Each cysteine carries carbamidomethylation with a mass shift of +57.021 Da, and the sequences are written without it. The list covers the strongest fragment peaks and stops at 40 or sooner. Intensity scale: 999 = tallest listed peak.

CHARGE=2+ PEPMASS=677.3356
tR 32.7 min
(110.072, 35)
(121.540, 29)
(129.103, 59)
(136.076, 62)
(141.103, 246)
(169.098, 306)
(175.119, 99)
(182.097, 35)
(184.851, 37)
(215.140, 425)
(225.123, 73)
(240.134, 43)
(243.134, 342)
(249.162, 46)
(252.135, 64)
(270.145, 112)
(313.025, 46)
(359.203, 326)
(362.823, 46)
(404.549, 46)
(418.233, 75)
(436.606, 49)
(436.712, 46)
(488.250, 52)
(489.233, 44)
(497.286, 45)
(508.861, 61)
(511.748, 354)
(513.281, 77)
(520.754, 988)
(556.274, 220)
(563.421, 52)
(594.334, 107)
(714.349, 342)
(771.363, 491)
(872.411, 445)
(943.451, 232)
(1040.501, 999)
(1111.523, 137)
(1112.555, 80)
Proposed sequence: ELAPATGPEEPSR
Estimated probability: 99%
Other candidates: none close
Mods: none
Molecular formula: C57H92N16O22
Monoisotopic mass: 1352.6572 Da
Precursor error: -0.4 ppm
Share of listed intensity explained: 84%
Bond coverage: 9 of 12
Protein match: Prickle planar cell polarity protein 3 (PRICKLE3, O43900)
Location: 415-427
Species: Homo sapiens
Annotation: 141.103: int AP-CO; 169.098: int AP; 175.119: y(1); 215.140: a(2); 225.123: b(2)-H2O; 240.134: int APA; 243.134: b(2); 252.135: int PAT-H2O; 270.145: int PAT; 359.203: y(3); 436.712: y(8)^2+; 488.250: y(4); 511.748: y(10)-H2O^2+; 520.754: y(10)^2+; 556.274: y(11)^2+; 714.349: y(6); 771.363: y(7); 872.411: y(8); 943.451: y(9); 1040.501: y(10)

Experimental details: Organism: Homo sapiens. Ion dissociation was performed by HCD.